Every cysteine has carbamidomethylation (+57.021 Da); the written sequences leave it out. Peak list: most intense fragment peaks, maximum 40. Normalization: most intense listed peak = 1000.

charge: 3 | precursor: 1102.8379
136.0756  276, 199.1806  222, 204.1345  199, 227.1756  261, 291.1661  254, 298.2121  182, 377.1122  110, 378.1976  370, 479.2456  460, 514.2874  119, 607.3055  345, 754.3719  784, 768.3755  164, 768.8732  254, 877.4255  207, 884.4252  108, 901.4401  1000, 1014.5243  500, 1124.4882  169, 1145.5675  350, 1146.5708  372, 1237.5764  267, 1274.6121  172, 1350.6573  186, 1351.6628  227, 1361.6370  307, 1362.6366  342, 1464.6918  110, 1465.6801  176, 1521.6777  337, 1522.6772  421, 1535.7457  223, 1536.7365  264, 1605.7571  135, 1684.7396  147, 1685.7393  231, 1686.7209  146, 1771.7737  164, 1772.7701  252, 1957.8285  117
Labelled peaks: imm. Y 136.0756 | a2 199.1806 | y2 204.1345 | b2 227.1756 | y3 291.1661 | b3 298.2121 | internal ESC 377.1122 | y4 378.1976 | y5 479.2456 | b5 514.2874 | y6 607.3055 | y7 754.3719 | b8 877.4255 | y8-NH3 884.4252 | y8 901.4401 | y9 1014.5243 | b10 1124.4882 | y10 1145.5675 | y10 iso1 1146.5708 | b11 1237.5764 | y11 1274.6121 | b12 1350.6573 | b12 iso1 1351.6628 | y12 1361.6370 | y12 iso1 1362.6366 | b13 1464.6918 | y13 1521.6777 | y13 iso1 1522.6772 | b14 1535.7457 | b14 iso1 1536.7365 | b15-NH3 1605.7571 | y14 1684.7396 | y14 iso1 1685.7393 | y15 1771.7737 | y15 iso1 1772.7701
Candidates:
#1 LLASESFESCILNASYCSEMLFFQTSSGK [firm, 99%]
Modifications: only the fixed ones; Monoisotopic mass: 3305.4931 Da; Precursor error: -0.4 ppm; Matched intensity: 92%; Protein's organism: Schizosaccharomyces pombe

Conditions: The biological source of the sample is Schizosaccharomyces pombe. Sample conditions: strain: h- cwf28-TAP::KanMX4; genotype: Cwf28 C-terminally TAP-tagged; material: tandem affinity purification eluate from cells; treatment: bait: Cwf28-TAP; medium: YE + 5S, 32 °C; extract: tandem affinity purification, tryptic digest. Protein digestion was performed with trypsin. Measured on LTQ Orbitrap Elite (HCD).